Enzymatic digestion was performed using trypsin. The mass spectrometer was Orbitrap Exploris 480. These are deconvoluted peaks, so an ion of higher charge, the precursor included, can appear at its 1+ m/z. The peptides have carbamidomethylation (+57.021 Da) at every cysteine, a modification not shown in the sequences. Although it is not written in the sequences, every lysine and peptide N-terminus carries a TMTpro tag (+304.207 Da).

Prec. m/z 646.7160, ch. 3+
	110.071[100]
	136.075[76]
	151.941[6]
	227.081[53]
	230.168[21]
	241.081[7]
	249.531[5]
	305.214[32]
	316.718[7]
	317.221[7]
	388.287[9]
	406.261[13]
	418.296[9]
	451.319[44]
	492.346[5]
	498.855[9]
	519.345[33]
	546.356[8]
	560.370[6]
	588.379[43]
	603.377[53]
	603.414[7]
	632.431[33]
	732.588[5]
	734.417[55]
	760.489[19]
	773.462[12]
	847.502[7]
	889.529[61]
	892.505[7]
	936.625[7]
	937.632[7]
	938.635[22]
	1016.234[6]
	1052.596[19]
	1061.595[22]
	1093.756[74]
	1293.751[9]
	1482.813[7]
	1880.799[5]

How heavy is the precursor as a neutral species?
Neutral mass = 3 × (m/z − 1.00728) = 1937.126 Da.

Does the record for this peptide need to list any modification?
None.

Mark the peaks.
y1 +K 451.319
y2 +H 588.379
y4 +QG 773.462
b1 +T 406.261
b2 +L 519.345
b3 +L 632.431
b4 +Q 760.489
b5 +E 889.529
b6 +Y 1052.596
b8 +LQ 1293.751
immonium H 110.071
immonium Y 136.075
cleaved tag 305.214

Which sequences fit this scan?
TLLQEYLQGHK
Conf.: 99%